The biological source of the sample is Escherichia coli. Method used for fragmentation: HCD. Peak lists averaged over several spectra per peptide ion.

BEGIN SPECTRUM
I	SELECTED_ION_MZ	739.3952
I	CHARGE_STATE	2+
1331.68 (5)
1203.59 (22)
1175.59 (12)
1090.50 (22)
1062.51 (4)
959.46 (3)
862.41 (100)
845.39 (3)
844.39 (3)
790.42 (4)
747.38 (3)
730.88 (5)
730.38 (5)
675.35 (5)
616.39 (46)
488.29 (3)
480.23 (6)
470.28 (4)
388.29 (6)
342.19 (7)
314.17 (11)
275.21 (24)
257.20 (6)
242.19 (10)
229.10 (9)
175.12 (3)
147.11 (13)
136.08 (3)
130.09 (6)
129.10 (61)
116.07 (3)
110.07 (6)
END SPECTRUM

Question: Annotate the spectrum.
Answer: 147.11 y(1), 275.21 y(2), 388.29 y(3), 616.39 y(5), 747.38 b(6), 862.41 b(7), 959.46 b(8), 480.23 b(8)++, 1090.50 b(9), 1203.59 b(10), 1331.68 b(11), 129.10 y(1)-H2O, 130.09 y(1)-NH3, 257.20 y(2)-H2O, 844.39 b(7)-H2O, 845.39 b(7)-NH3, 1062.51 a(9), 1175.59 a(10), 730.88 prec-NH3++, 229.10 internal PM, 242.19 internal IK, 342.19 internal PMI, 470.28 internal PMIK, 136.08 Imm-Y

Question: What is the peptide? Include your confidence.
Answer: AYNRELDPMIKK [almost certain]

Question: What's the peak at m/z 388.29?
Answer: m/z 388.29: y(3), the last 3 residues (IKK), charge 1+.

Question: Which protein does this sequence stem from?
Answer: Formate acetyltransferase 1 (pflB, P09373), residues 125 to 136.

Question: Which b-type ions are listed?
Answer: b6, b7, b8, b9, b10 and b11.

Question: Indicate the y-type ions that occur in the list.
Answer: y1, y2, y3 and y5.